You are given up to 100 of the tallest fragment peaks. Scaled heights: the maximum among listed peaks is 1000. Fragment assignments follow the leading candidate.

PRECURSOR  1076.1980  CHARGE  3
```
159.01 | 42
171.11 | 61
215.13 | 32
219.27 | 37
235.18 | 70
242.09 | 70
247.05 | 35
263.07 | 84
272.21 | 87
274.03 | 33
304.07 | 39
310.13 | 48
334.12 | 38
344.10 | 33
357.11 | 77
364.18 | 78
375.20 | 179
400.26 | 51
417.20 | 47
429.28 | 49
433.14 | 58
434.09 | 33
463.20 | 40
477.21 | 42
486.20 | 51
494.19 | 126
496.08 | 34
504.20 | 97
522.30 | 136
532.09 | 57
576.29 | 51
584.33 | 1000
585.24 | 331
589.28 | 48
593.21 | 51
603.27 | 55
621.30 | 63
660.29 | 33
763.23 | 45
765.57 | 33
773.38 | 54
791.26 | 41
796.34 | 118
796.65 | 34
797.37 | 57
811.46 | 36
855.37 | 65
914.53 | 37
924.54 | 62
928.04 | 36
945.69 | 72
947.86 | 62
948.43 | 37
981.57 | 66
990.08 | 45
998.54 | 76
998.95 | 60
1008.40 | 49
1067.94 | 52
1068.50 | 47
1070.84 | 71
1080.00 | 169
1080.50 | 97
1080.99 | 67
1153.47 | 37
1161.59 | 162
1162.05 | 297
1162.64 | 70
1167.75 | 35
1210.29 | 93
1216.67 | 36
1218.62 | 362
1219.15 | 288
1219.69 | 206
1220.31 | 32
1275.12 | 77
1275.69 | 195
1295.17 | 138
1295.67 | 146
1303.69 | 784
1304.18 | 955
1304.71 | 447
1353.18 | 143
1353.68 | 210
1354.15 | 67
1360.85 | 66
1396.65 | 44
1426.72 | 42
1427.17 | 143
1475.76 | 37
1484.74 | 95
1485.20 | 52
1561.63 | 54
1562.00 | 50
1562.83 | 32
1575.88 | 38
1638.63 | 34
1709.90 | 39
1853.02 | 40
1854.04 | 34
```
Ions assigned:
272.21 y2
400.26 y3
584.33 y5
796.34 y7
924.54 y8
1360.85 y11
1562.00 y13
998.54 y17^2
1080.00 y18^2
1162.05 y19^2
1218.62 y20^2
1275.12 y21^2
1303.69 y22^2
1353.68 y23^2
1427.17 y24^2
159.01 b2
375.20 b4
522.30 b5
621.30 b6
791.26 b8
1068.50 b10
242.09 b3-18
357.11 b4-18
504.20 b5-18
773.38 b8-18
494.19 a5
585.24 y5 isotope
1562.83 y13 isotope
Sequence: ASTDFVGLNYYTSVFSNH(cam)LEKPDPSKPR (low, 40%); alternatively ASTDFVGLNYYTSVFSNHLEK(cam)PDPSKPR (very low, 20%); alternatively ASTDFVGLNYYTSVFSNHLE(cam)KPDPSKPR (very low, 15%); alternatively something else (very low, 25%)
Measured neutral mass: 3225.572 Da

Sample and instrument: This one is from Arabidopsis thaliana. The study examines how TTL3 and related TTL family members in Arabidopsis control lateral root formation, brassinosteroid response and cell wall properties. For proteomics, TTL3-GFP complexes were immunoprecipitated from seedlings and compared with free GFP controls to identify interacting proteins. Recorded for this sample: material: seedlings (2-week-old); extract: anti-GFP immunoprecipitate. Proteolysis: trypsin. Mass spectrometer used: Orbitrap Fusion. The fragment scans are low resolution (about ±0.5 m/z).